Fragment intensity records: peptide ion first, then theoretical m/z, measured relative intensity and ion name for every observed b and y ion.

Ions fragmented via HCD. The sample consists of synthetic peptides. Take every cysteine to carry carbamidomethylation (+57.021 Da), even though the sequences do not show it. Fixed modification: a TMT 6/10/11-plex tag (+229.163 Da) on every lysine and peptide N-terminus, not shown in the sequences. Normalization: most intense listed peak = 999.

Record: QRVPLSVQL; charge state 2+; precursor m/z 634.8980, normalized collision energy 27
m/z=132.102; I=10; label=y1+
m/z=260.160; I=130; label=y2+
m/z=358.229; I=30; label=b1+
m/z=359.229; I=20; label=y3+
m/z=412.271; I=50; label=b5++
m/z=455.787; I=70; label=b6++
m/z=456.287; I=20; label=y8++
m/z=505.321; I=210; label=b7++
m/z=514.330; I=30; label=b2+
m/z=569.351; I=999; label=b8++
m/z=613.398; I=90; label=b3+
m/z=656.398; I=90; label=y6+
m/z=755.466; I=20; label=y7+
m/z=823.535; I=30; label=b5+
m/z=910.567; I=50; label=b6+
m/z=911.567; I=30; label=y8+
m/z=1009.636; I=140; label=b7+

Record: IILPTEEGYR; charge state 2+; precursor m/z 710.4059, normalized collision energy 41
m/z=175.119; I=500; label=y1+
m/z=338.182; I=50; label=y2+
m/z=343.254; I=999; label=b1+
m/z=395.204; I=490; label=y3+
m/z=456.338; I=839; label=b2+
m/z=524.246; I=290; label=y4+
m/z=569.422; I=669; label=b3+
m/z=653.289; I=60; label=y5+
m/z=666.475; I=10; label=b4+
m/z=754.337; I=50; label=y6+
m/z=767.523; I=80; label=b5+
m/z=851.389; I=410; label=y7+
m/z=896.565; I=60; label=b6+
m/z=964.473; I=210; label=y8+
m/z=1025.608; I=30; label=b7+
m/z=1077.557; I=290; label=y9+
m/z=1082.630; I=30; label=b8+

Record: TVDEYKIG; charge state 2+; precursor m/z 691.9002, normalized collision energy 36
m/z=331.218; I=430; label=b1+
m/z=430.286; I=220; label=b2+
m/z=545.313; I=999; label=b3+
m/z=546.381; I=230; label=y3+
m/z=597.842; I=669; label=b6++
m/z=654.384; I=230; label=b7++
m/z=674.356; I=619; label=b4+
m/z=709.445; I=320; label=y4+
m/z=837.419; I=410; label=b5+
m/z=838.487; I=549; label=y5+
m/z=953.514; I=380; label=y6+
m/z=1052.583; I=310; label=y7+

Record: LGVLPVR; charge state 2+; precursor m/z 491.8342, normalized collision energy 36
m/z=175.119; I=719; label=y1+
m/z=343.254; I=150; label=b1+
m/z=371.240; I=120; label=y3+
m/z=400.276; I=150; label=b2+
m/z=484.324; I=70; label=y4+
m/z=499.344; I=659; label=b3+
m/z=583.393; I=40; label=y5+
m/z=612.428; I=999; label=b4+
m/z=640.414; I=370; label=y6+
m/z=709.481; I=90; label=b5+
m/z=808.549; I=160; label=b6+

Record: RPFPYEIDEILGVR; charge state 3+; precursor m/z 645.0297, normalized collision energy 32
m/z=175.119; I=400; label=y1+
m/z=193.639; I=40; label=b1++
m/z=274.187; I=30; label=y2+
m/z=315.700; I=100; label=b3++
m/z=331.209; I=200; label=y3+
m/z=364.226; I=100; label=b4++
m/z=386.271; I=60; label=b1+
m/z=444.293; I=280; label=y4+
m/z=445.758; I=180; label=b5++
m/z=457.769; I=20; label=y8++
m/z=510.279; I=759; label=b6++
m/z=557.377; I=280; label=y5+
m/z=566.821; I=200; label=b7++
m/z=624.335; I=999; label=b8++
m/z=630.393; I=70; label=b3+
m/z=652.348; I=60; label=y11++
m/z=686.420; I=549; label=y6+
m/z=688.856; I=799; label=b9++
m/z=745.398; I=480; label=b10++
m/z=774.409; I=10; label=y13++
m/z=801.446; I=599; label=y7+
m/z=801.940; I=190; label=b11++
m/z=830.451; I=350; label=b12++
m/z=879.985; I=100; label=b13++
m/z=914.531; I=350; label=y8+
m/z=1019.551; I=100; label=b6+
m/z=1043.573; I=180; label=y9+
m/z=1132.635; I=10; label=b7+
m/z=1206.636; I=60; label=y10+
m/z=1247.662; I=20; label=b8+
m/z=1303.689; I=70; label=y11+
m/z=1376.705; I=50; label=b9+
m/z=1489.789; I=20; label=b10+
m/z=1547.810; I=30; label=y13+
m/z=1659.894; I=10; label=b12+

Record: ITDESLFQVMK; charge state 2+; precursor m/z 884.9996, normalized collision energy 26
m/z=343.254; I=559; label=b1+
m/z=376.276; I=609; label=y1+
m/z=444.302; I=150; label=b2+
m/z=507.316; I=460; label=y2+
m/z=559.329; I=999; label=b3+
m/z=606.385; I=300; label=y3+
m/z=688.371; I=270; label=b4+
m/z=734.443; I=280; label=y4+
m/z=775.404; I=230; label=b5+
m/z=881.512; I=370; label=y5+
m/z=888.488; I=360; label=b6+
m/z=994.596; I=150; label=y6+
m/z=1035.556; I=260; label=b7+
m/z=1081.628; I=260; label=y7+
m/z=1163.615; I=290; label=b8+
m/z=1210.670; I=699; label=y8+
m/z=1262.683; I=350; label=b9+
m/z=1325.697; I=160; label=y9+
m/z=1393.724; I=240; label=b10+
m/z=1426.745; I=490; label=y10+

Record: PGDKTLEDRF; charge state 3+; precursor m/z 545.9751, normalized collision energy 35
m/z=166.086; I=159; label=y1+
m/z=322.187; I=999; label=y2+
m/z=384.244; I=63; label=b2+
m/z=428.768; I=159; label=b4++
m/z=437.214; I=539; label=y3+
m/z=479.292; I=301; label=b5++
m/z=499.271; I=602; label=b3+
m/z=535.834; I=365; label=b6++
m/z=566.257; I=32; label=y4+
m/z=569.327; I=523; label=y7++
m/z=600.355; I=666; label=b7++
m/z=626.840; I=32; label=y8++
m/z=655.351; I=63; label=y9++
m/z=657.869; I=793; label=b8++
m/z=679.341; I=48; label=y5+
m/z=780.389; I=48; label=y6+
m/z=1309.695; I=16; label=y9+

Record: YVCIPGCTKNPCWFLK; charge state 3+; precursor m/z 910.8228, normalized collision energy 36
m/z=376.276; I=949; label=y1+
m/z=393.234; I=569; label=b1+
m/z=489.360; I=410; label=y2+
m/z=492.302; I=380; label=b2+
m/z=540.299; I=40; label=y6++
m/z=636.428; I=370; label=y3+
m/z=652.333; I=909; label=b3+
m/z=765.417; I=679; label=b4+
m/z=769.417; I=230; label=b9++
m/z=775.950; I=100; label=y8++
m/z=822.508; I=270; label=y4+
m/z=826.439; I=599; label=b10++
m/z=906.489; I=90; label=y10++
m/z=919.491; I=60; label=b6+
m/z=934.999; I=100; label=y11++
m/z=954.980; I=130; label=b12++
m/z=982.538; I=130; label=y5+
m/z=983.526; I=999; label=y12++
m/z=1040.068; I=90; label=y13++
m/z=1048.020; I=100; label=b13++
m/z=1079.591; I=749; label=y6+
m/z=1120.083; I=210; label=y14++
m/z=1121.554; I=110; label=b14++
m/z=1169.617; I=170; label=y15++
m/z=1178.096; I=100; label=b15++
m/z=1193.634; I=190; label=y7+
m/z=1811.970; I=60; label=y10+

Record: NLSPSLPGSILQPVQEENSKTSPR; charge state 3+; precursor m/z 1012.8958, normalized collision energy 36
m/z=175.119; I=40; label=y1+
m/z=272.172; I=50; label=y2+
m/z=344.213; I=250; label=b1+
m/z=359.204; I=50; label=y3+
m/z=409.258; I=10; label=y5++
m/z=452.774; I=20; label=y6++
m/z=457.297; I=260; label=b2+
m/z=460.251; I=40; label=y4+
m/z=509.796; I=60; label=y7++
m/z=544.329; I=539; label=b3+
m/z=574.317; I=60; label=y8++
m/z=638.838; I=20; label=y9++
m/z=641.382; I=10; label=b4+
m/z=702.868; I=50; label=y10++
m/z=728.414; I=340; label=b5+
m/z=752.402; I=20; label=y11++
m/z=800.928; I=490; label=y12++
m/z=817.509; I=20; label=y5+
m/z=841.498; I=999; label=b6+
m/z=864.958; I=60; label=y13++
m/z=904.541; I=50; label=y6+
m/z=921.500; I=70; label=y14++
m/z=938.551; I=10; label=b7+
m/z=978.042; I=10; label=y15++
m/z=995.572; I=60; label=b8+
m/z=1018.584; I=70; label=y7+
m/z=1021.558; I=20; label=y16++
m/z=1050.068; I=10; label=y17++
m/z=1082.604; I=230; label=b9+
m/z=1098.595; I=220; label=y18++
m/z=1147.627; I=100; label=y8+
m/z=1155.137; I=20; label=y19++
m/z=1195.688; I=150; label=b10+
m/z=1198.653; I=20; label=y20++
m/z=1247.179; I=100; label=y21++
m/z=1276.669; I=130; label=y9+
m/z=1290.695; I=40; label=y22++
m/z=1308.772; I=120; label=b11+
m/z=1347.237; I=20; label=y23++
m/z=1404.728; I=140; label=y10+
m/z=1431.784; I=30; label=b23++
m/z=1436.831; I=90; label=b12+
m/z=1503.797; I=60; label=y11+
m/z=1600.849; I=599; label=y12+
m/z=1728.908; I=60; label=y13+
m/z=1841.992; I=40; label=y14+